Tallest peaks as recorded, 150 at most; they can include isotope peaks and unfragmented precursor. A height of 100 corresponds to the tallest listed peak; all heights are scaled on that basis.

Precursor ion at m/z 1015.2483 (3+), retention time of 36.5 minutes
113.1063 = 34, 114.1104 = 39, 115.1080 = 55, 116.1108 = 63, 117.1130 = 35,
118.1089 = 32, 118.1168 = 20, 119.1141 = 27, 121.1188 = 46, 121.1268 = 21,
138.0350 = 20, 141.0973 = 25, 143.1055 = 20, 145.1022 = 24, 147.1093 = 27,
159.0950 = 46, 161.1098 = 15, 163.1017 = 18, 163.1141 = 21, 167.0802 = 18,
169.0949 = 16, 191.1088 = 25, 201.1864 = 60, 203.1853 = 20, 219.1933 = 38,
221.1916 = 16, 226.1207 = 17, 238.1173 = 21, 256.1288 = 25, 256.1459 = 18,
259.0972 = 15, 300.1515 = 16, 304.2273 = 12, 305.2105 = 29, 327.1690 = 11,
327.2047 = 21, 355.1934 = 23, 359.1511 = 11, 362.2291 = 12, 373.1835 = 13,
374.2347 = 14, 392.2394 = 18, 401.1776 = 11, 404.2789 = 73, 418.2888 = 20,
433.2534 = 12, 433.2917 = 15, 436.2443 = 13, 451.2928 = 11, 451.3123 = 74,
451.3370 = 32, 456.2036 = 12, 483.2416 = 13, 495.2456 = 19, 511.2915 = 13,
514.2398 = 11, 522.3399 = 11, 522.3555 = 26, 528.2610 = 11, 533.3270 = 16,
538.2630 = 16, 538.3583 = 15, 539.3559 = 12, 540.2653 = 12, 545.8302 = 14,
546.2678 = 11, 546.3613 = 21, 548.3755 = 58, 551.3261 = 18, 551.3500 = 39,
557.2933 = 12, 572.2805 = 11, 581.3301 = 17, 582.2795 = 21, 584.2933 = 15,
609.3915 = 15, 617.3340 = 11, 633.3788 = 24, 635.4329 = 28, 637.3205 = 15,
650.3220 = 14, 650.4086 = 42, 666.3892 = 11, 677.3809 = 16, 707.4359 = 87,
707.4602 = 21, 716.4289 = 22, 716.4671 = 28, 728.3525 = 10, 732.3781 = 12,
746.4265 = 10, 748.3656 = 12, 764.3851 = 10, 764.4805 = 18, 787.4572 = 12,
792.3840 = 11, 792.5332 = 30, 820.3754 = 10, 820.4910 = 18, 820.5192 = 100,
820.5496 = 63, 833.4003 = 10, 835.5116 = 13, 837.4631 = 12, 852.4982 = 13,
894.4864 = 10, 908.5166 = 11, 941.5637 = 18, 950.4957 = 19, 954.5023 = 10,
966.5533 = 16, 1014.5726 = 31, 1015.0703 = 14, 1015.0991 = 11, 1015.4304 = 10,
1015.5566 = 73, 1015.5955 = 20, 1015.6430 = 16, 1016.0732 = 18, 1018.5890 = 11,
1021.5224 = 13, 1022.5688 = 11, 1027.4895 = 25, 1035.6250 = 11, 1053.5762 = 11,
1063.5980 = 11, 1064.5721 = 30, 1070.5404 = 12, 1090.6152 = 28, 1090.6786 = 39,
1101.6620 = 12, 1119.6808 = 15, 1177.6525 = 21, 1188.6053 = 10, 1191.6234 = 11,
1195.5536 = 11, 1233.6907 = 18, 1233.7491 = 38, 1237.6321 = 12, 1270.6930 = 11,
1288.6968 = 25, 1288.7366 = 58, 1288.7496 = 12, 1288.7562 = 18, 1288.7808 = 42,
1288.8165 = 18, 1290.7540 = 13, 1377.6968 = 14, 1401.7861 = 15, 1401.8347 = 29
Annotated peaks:
m/z 451.3123: y1 +K(itraq8)
m/z 522.3555: y2 +A
m/z 635.4329: y3 +L
m/z 764.4805: y4 +E
m/z 835.5116: y5 +A
m/z 1090.6152: y8 +PTG
m/z 545.8302: y8^2
m/z 1288.7366: y10 +PT
m/z 404.2789: b1 +(itraq8)-V
m/z 551.3500: b2 +F
m/z 650.4086: b3 +V
m/z 707.4359: b4 +G
m/z 820.5192: b5 +L
m/z 1119.6808: b8 +PTT
m/z 1233.6907: b10 +GG
m/z 1401.7861: b12 +PA
m/z 374.2347: y4-NH3^2
m/z 954.5023: y18-NH3^2
m/z 533.3270: b2-H2O
m/z 1101.6620: b8-H2O
m/z 238.1173: internal APS-H2O
m/z 256.1288: internal APS
m/z 300.1515: internal PTT
m/z 355.1934: internal PSAV
m/z 456.2036: internal PTGAE
m/z 305.2105: cleaved tag
m/z 113.1063: tag reporter
m/z 114.1104: tag reporter
m/z 115.1080: tag reporter
m/z 116.1108: tag reporter
m/z 117.1130: tag reporter
m/z 118.1089: tag reporter
m/z 118.1168: tag reporter
m/z 119.1141: tag reporter
m/z 121.1188: tag reporter
Best hit: (itraq8)-VFVGLPTTGGPAPSAVPTPTGAELAK(itraq8)
Match confidence: 0.99
Theoretical neutral mass: 3042.7215 Da; Error: +0.5 ppm; Backbone bonds with an ion: 15 of 25; Protein: Mitochondrial phosphate carrier protein (Ahy_B06g084556, A0A444YS77); Residues: 370-395; Protein's organism: Arachis hypogaea; Precursor neutral mass: 3042.723 Da; Order not fixed by the main ion series: P6-T8, P11-A12, P13-V16, P17-T18, P19-G21

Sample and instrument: The sample derives from Arachis hypogaea. Recorded for this sample: run type: fraction series; material: shell; extract: high-pH reversed-phase peptide fraction; itraq channels: mixed treatment conditions. The protease here was trypsin. Instrument: TripleTOF 5600.